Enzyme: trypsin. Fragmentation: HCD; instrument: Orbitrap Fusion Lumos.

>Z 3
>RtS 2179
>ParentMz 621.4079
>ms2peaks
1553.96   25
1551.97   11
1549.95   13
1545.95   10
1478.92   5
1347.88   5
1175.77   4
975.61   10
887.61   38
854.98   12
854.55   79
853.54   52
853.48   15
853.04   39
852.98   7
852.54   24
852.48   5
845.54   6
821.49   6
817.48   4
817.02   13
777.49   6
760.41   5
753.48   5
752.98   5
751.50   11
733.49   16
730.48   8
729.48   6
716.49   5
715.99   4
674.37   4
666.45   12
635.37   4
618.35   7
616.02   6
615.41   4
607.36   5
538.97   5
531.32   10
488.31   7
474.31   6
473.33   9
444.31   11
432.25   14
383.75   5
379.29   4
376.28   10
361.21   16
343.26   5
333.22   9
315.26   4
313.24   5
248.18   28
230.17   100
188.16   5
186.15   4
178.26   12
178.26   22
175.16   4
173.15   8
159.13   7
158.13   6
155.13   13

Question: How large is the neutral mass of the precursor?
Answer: By the relation M = (m/z − 1.00728) × 3, M is 1861.202 Da.

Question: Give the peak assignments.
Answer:
376.28  y1 +K[TMT6plex]
887.61  y4 +PGK[TMT6plex]
444.31  y4++
666.45  y6++ +SK[TMT6plex]
715.99  y7++ +V
751.50  y8++ +A
361.21  b1 +[TMT6plex]-M
432.25  b2 +A
531.32  b3 +V
618.35  b4 +S
975.61  b5 +K[TMT6plex]
488.31  b5++
333.22  a1
615.41  p-H2O+++
230.17  intact tag
716.49  y7++ 13C

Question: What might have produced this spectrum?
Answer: [TMT6plex]-MAVSK[TMT6plex]PGK[TMT6plex]K[TMT6plex] - 99%

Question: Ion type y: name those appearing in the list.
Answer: y1, y4, y6, y7 and y8.

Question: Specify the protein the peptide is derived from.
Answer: Nucleolar and coiled-body phosphoprotein 1-like isoform 1 (H671_3g10210, A0A061I786), residues 597 to 605; the same sequence is also encoded elsewhere (other genes: 2).

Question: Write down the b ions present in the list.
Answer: b1, b2, b3, b4 and b5.